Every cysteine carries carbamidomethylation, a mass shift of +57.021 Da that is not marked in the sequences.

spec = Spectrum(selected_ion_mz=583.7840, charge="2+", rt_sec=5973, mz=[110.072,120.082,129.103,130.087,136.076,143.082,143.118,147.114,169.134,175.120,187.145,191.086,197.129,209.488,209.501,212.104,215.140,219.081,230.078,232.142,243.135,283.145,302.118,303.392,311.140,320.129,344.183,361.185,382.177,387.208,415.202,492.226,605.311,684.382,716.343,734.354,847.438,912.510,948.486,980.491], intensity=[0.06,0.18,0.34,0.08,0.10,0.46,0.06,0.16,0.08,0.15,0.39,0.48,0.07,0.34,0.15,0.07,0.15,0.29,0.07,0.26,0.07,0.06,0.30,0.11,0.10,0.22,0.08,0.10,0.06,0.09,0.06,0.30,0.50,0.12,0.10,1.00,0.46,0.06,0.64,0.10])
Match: SMTIEIMEGR (near certain)
PTMs: none; Monoisotopic mass: 1165.5471 Da; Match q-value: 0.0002; Protein match: Succinate dehydrogenase [ubiquinone] flavoprotein subunit, mitochondrial (SdhA, Q94523); Location: 343-352; Protein's organism: Drosophila melanogaster; Precursor neutral mass: 1165.553 Da; Order not fixed by the main ion series: S1-M2
Assignments: y1 175.120; internal-TI-CO 187.145; a2 191.086; internal-TI-H2O 197.129; internal-TI 215.140; b2 219.081; y2 232.142; internal-IE 243.135; b3-H2O 302.118; b3 320.129; internal-TIE 344.183; y3 361.185; b4-H2O 415.202; y4 492.226; y5 605.311; y6-H2O 716.343; y6 734.354; y7 847.438; y8 948.486

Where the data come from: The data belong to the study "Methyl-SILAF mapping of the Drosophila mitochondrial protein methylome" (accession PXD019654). The sample analysed here came from Drosophila melanogaster. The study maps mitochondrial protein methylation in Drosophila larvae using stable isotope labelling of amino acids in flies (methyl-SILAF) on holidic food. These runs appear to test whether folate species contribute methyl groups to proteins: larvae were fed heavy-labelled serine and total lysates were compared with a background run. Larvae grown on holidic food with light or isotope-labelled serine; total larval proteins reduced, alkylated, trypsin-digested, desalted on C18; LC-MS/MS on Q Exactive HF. The digest was prepared with trypsin. Fragmentation was done with HCD.